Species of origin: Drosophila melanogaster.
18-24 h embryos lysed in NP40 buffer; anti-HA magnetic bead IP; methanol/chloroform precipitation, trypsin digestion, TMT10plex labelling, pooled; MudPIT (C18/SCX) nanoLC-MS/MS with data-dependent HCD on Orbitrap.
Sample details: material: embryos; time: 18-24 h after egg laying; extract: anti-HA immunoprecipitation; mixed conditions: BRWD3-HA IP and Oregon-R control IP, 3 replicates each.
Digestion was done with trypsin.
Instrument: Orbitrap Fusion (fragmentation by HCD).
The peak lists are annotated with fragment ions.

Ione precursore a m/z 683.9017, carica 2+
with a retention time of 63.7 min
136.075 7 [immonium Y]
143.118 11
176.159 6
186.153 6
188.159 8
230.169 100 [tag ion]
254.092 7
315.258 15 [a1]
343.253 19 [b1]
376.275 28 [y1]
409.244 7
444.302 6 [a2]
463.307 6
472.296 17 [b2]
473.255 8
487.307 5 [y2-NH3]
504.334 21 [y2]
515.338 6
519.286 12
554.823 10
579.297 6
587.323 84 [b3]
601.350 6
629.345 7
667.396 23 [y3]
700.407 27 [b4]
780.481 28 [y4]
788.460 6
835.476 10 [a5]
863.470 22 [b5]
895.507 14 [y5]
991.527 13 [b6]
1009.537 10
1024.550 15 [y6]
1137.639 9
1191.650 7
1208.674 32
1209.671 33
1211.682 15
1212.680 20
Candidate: (+229.16)-LEDLYQK(+229.16)
Certainty: 99%
Alternatives: none
Chemical formula: C57[13C]8H105N11[15N]2O18
Theoretical neutral mass: 1365.7910 Da
Precursor mass error: -1.5 ppm
Share of listed intensity explained: 66%
Backbone bonds with an ion: 6 of 6
Residues whose order the peaks leave open: none